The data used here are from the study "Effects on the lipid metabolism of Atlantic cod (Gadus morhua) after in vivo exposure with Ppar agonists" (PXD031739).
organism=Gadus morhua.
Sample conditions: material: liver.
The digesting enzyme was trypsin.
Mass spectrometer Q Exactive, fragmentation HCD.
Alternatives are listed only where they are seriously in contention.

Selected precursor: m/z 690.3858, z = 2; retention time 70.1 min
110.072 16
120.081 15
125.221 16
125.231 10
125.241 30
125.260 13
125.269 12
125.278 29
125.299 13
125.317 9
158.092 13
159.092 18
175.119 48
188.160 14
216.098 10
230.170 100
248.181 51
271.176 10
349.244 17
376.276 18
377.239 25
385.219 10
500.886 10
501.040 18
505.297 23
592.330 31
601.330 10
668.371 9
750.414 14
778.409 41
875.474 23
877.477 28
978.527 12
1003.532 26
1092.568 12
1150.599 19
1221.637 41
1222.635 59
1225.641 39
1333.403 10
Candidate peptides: {"[+229.1629]-FQSWVTNLR": "99%"}
Mods: a TMT 6/10/11-plex tag on the N-terminus
Molecular formula: C61[13C]4H99N16[15N]O16
Calculated monoisotopic mass: 1378.7560 Da
Intensity explained: 51%
Backbone bonds with an ion: 8 of 8
Protein: Serpin family A member 10 (SERPINA10, A0A8C4ZBR3)
Residues the ladder does not order: none
Explained peaks:
mz,ion
120.081,imm F
158.092,y1-NH3
159.092,imm W
175.119,y1
230.170,whole tag
271.176,y2-NH3
349.244,a1
377.239,b1
385.219,y3-NH3
505.297,b2
592.330,b3
750.414,a4
778.409,b4
875.474,y7
877.477,b5
978.527,b6
1003.532,y8
1092.568,b7